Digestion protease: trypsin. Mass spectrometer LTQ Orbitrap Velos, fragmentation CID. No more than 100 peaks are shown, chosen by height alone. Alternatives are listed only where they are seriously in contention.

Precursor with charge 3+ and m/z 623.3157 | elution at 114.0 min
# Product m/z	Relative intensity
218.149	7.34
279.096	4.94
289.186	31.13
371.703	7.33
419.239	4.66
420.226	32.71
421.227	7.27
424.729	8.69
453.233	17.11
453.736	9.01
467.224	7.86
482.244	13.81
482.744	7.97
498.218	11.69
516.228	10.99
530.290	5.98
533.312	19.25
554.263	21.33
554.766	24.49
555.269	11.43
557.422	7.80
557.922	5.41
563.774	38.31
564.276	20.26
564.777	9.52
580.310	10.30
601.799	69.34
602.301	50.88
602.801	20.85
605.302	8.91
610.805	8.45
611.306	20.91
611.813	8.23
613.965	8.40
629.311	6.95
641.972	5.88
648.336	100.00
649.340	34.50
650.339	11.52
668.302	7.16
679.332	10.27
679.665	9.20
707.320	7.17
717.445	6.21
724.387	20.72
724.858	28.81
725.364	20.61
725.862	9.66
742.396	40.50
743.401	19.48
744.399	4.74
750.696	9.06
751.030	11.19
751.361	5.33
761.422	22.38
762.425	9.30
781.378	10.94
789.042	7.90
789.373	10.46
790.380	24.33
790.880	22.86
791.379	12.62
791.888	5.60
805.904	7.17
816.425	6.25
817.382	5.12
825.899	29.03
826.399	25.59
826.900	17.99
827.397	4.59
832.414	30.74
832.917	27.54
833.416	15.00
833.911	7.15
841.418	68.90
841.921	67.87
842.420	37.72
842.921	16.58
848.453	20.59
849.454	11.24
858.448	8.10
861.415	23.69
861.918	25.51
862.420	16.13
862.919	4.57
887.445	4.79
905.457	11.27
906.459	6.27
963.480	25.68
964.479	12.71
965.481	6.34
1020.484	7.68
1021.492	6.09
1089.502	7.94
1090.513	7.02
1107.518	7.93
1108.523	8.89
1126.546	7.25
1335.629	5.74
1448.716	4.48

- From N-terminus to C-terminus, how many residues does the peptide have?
  Residues: 17.

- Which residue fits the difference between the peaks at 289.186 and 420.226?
  The spacing of 131.040 matches methionine (M), whose residue mass is 131.040.

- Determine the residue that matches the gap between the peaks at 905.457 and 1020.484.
  Gap 115.027: aspartate (D), residue mass 115.027.

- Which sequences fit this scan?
  SVAEQ[+0.9840]ILYDSLDLMAAK
Confidence: 0.99
Next best: none

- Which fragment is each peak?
  218.15	y2+
289.19	y3+
420.23	y4+
533.31	y5+
648.34	y6+
761.42	y7+
848.45	y8+
424.73	y8++
963.48	y9+
482.24	y9++
1126.55	y10+
563.77	y10++
805.90	y14++
841.42	y15++
516.23	b5+
629.31	b6+
742.40	b7+
905.46	b8+
1020.48	b9+
1107.52	b10+
1335.63	b12+
1448.72	b13+
1108.52	y10-H2O+
554.77	y10-H2O++
832.41	y15-H2O++
498.22	b5-H2O+
611.31	b6-H2O+
724.39	b7-H2O+
887.45	b8-H2O+
1089.50	b10-H2O+
279.10	int YD
421.23	y4+ isotope
482.74	y9++ isotope
555.27	y10-H2O++ isotope
564.28	y10++ isotope
564.78	y10++ 2nd isotope
649.34	y6+ isotope
650.34	y6+ 2nd isotope
743.40	b7+ isotope
744.40	b7+ 2nd isotope
762.43	y7+ isotope
832.92	y15-H2O++ isotope
833.42	y15-H2O++ 2nd isotope
833.91	y15-H2O++ 3rd isotope
841.92	y15++ isotope
842.42	y15++ 2nd isotope
842.92	y15++ 3rd isotope
849.45	y8+ isotope
906.46	b8+ isotope
964.48	y9+ isotope
965.48	y9+ 2nd isotope
1021.49	b9+ isotope
1090.51	b10-H2O+ isotope

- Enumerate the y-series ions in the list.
  y2, y3, y4, y5, y6, y7, y8, y9, y10, y14 and y15.